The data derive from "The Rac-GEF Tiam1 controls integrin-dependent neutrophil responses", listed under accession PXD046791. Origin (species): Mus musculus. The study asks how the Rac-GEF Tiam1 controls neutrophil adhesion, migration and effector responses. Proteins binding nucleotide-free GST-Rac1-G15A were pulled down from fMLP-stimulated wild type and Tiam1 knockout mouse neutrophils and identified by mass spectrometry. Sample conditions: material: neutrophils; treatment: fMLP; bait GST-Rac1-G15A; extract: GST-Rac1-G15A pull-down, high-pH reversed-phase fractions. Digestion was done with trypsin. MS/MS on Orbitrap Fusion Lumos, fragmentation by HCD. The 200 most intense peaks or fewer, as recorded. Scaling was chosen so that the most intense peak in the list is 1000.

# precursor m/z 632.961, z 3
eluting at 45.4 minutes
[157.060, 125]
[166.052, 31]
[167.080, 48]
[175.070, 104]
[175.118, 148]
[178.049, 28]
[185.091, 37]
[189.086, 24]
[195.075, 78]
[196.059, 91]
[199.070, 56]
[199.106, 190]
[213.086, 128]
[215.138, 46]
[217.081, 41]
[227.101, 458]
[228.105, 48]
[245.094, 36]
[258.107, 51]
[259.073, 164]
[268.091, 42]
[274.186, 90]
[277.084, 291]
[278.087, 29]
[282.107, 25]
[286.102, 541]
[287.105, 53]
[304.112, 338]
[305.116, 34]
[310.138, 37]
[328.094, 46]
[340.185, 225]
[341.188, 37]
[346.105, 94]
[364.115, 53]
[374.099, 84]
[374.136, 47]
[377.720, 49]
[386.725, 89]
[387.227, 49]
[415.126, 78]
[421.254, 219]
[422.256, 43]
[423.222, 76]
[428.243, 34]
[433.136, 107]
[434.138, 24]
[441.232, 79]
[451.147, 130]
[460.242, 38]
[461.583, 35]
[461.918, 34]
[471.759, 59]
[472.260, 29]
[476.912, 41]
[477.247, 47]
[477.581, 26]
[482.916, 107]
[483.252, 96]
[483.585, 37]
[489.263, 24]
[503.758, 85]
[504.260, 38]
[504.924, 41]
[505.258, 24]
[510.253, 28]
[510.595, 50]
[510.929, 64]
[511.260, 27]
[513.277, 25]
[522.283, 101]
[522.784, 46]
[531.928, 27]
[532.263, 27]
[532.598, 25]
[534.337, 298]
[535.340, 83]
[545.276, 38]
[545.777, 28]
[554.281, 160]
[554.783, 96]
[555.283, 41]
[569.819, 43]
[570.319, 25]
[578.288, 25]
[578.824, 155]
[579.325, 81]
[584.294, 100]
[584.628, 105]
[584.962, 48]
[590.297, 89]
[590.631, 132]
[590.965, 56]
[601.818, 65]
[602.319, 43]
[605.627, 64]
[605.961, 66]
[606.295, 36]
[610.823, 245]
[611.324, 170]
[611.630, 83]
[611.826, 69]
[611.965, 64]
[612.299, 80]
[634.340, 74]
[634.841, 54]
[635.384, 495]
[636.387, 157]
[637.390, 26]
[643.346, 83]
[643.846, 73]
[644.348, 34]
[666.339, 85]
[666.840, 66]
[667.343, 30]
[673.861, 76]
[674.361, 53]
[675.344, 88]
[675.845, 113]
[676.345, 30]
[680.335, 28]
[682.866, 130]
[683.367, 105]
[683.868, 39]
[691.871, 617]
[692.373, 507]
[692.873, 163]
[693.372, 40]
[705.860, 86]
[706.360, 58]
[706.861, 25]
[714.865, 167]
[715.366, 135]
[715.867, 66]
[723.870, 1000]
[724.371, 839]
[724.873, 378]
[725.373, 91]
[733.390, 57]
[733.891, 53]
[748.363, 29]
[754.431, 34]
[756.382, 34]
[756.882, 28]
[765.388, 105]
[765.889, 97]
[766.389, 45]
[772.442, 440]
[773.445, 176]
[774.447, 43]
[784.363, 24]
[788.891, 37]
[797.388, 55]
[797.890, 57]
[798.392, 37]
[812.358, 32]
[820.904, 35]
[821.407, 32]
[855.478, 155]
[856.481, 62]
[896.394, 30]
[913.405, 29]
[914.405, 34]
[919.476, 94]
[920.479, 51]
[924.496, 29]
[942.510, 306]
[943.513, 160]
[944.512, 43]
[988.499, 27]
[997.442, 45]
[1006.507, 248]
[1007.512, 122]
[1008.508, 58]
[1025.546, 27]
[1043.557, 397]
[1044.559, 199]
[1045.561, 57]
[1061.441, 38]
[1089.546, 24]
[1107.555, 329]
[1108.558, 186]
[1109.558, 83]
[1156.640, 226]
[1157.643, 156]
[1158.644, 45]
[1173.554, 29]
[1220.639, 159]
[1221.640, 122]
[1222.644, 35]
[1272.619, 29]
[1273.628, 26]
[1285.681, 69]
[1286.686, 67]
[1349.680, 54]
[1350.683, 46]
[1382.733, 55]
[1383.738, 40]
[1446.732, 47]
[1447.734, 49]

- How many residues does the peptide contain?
  16 residues.

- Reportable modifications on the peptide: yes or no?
  Yes. On the peptide: oxidation on M4 and oxidation on M10.

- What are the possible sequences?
  SSEM[+15.9949]PELTSM[+15.9949]HTLFVR (prob. 0.99)

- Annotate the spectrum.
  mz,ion
723.870,y12 2+
724.371,y12 2+ iso1
691.871,y12-CH4SO 2+
286.102,b3-H2O
692.373,y12-CH4SO 2+ iso1
635.384,y5
227.101,internal-PE
772.442,y6
1043.557,y9-CH4SO
724.873,y12 2+ iso2
304.112,b3
1107.555,y9
942.510,y8-CH4SO
534.337,y4
277.084,internal-EM[+15.9949]
1006.507,y8
610.823,y10 2+
1156.640,y10-CH4SO
340.185,internal-PEL
421.254,y3
1044.559,y9-CH4SO iso1
199.106,internal-PE-CO
1108.558,y9 iso1
773.445,y6 iso1
611.324,y10 2+ iso1
714.865,y12-H2O 2+
259.073,internal-EM[+15.9949]-H2O
692.873,y12-CH4SO 2+ iso2
943.513,y8-CH4SO iso1
554.281,y9 2+
1220.639,y10
636.387,y5 iso1
1157.643,y10-CH4SO iso1
578.824,y10-CH4SO 2+
855.478,y7-CH4SO
175.118,y1
715.366,y12-H2O 2+ iso1
451.147,b4
157.060,b2-H2O
1221.640,y10 iso1
1007.512,y8 iso1
675.845,y11 2+ iso1
433.136,b4-H2O
765.388,y13-CH4SO 2+
175.070,b2
522.283,y9-CH4SO 2+
765.889,y13-CH4SO 2+ iso1
554.783,y9 2+ iso1
346.105,internal-SEM[+15.9949]-H2O
919.476,y7
725.373,y12 2+ iso3
274.186,y2
386.725,y6 2+
675.344,y11 2+
503.758,y8 2+
666.339,y11-H2O 2+
643.346,y11-CH4SO 2+
1109.558,y9 iso2
535.340,y4 iso1
611.630,precursor-CH4SO 3+
579.325,y10-CH4SO 2+ iso1
612.299,precursor-CH4SO 3+ iso2
441.232,internal-PELT
643.846,y11-CH4SO 2+ iso1
1285.681,y11-CH4SO
611.826,y10 2+ iso2
1286.686,y11-CH4SO iso1
666.840,y11-H2O 2+ iso1
715.867,y12-H2O 2+ iso2
601.818,y10-H2O 2+
611.965,precursor-CH4SO 3+ iso1
856.481,y7-CH4SO iso1
471.759,y8-CH4SO 2+
1008.508,y8 iso2
1045.561,y9-CH4SO iso2
797.890,y13 2+ iso1
199.070,internal-SE-H2O
797.388,y13 2+
1382.733,y12-CH4SO
1349.680,y11
287.105,b3-H2O iso1
364.115,internal-SEM[+15.9949]
920.479,y7 iso1
1447.734,y12 iso1
377.720,y6-H2O 2+
387.227,y6 2+ iso1
228.105,internal-PE iso1
374.136,internal-EM[+15.9949]P
1446.732,y12
1350.683,y11 iso1
215.138,internal-LT
522.784,y9-CH4SO 2+ iso1
766.389,y13-CH4SO 2+ iso2
1158.644,y10-CH4SO iso2
944.512,y8-CH4SO iso2
422.256,y3 iso1
774.447,y6 iso2
602.319,y10-H2O 2+ iso1
555.283,y9 2+ iso2
217.081,internal-SE
693.372,y12-CH4SO 2+ iso3
1383.738,y12-CH4SO iso1
1061.441,b10-CH4SO
545.276,y9-H2O 2+
504.260,y8 2+ iso1
460.242,y7 2+
341.188,internal-PEL iso1
798.392,y13 2+ iso2
245.094,internal-M[+15.9949]P
1222.644,y10 iso2
914.405,b9-CH4SO
305.116,b3 iso1
754.431,y6-H2O
428.243,y7-CH4SO 2+
644.348,y11-CH4SO 2+ iso2
812.358,b14 2+
667.343,y11-H2O 2+ iso2
676.345,y11 2+ iso2
278.087,internal-EM[+15.9949] iso1
472.260,y8-CH4SO 2+ iso1
545.777,y9-H2O 2+ iso1
532.263,y13 3+ iso1
531.928,y13 3+
988.499,y8-H2O
637.390,y5 iso2
532.598,y13 3+ iso2
189.086,internal-TS
1089.546,y9-H2O
434.138,b4-H2O iso1